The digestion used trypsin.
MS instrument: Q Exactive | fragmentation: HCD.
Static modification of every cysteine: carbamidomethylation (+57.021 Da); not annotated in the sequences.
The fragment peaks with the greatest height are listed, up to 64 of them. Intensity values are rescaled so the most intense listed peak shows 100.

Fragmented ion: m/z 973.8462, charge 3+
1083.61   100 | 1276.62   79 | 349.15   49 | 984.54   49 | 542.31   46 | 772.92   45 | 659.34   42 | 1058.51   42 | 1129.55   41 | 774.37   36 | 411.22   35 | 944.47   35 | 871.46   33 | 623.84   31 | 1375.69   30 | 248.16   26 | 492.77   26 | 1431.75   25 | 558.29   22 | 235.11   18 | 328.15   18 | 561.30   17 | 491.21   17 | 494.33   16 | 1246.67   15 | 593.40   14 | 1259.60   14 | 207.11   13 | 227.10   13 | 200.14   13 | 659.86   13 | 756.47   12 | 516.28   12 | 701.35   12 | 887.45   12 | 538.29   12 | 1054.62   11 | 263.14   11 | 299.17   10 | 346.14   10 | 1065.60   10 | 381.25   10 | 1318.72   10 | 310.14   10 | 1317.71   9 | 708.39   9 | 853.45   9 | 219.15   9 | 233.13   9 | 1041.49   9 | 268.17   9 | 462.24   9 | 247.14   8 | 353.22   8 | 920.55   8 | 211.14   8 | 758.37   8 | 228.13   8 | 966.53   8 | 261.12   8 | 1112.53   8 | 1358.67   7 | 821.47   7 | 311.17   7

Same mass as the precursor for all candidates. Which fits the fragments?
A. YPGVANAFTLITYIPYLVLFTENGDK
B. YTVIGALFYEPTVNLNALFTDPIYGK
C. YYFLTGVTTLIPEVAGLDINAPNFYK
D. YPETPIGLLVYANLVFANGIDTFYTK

Which one? D, YPETPIGLLVYANLVFANGIDTFYTK.

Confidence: near certain
Annotated peaks: 200.14 = internal NL-CO; 207.11 = internal YA-CO; 211.14 = internal PI; 219.15 = internal VF-CO; 227.10 = internal PE; 228.13 = internal NL; 233.13 = a2+; 235.11 = internal YA; 247.14 = internal VF; 248.16 = y2+; 261.12 = b2+; 263.14 = internal VY; 268.17 = internal PIG; 299.17 = internal ANL; 310.14 = internal PET-H2O; 328.15 = internal PET; 349.15 = internal YAN; 381.25 = internal PIGL; 411.22 = y3+; 462.24 = internal YANL; 491.21 = b4+; 494.33 = internal PIGLL; 538.29 = internal PETPI; 558.29 = y4+; 593.40 = internal PIGLLV; 659.34 = y5+; 701.35 = b6+; 758.37 = b7+; 774.37 = y6+; 853.45 = b8-H2O+; 871.46 = b8+; 887.45 = y7+; 944.47 = y8+; 966.53 = b9-H2O+; 984.54 = b9+; 1041.49 = y9-NH3+; 1058.51 = y9+; 1065.60 = b10-H2O+; 1083.61 = b10+; 1112.53 = y10-NH3+; 1129.55 = y10+; 1246.67 = b11+; 1259.60 = y11-NH3+; 1276.62 = y11+; 1317.71 = b12+; 1318.72 = b12+ 13C; 1358.67 = y12-NH3+; 1375.69 = y12+; 1431.75 = b13+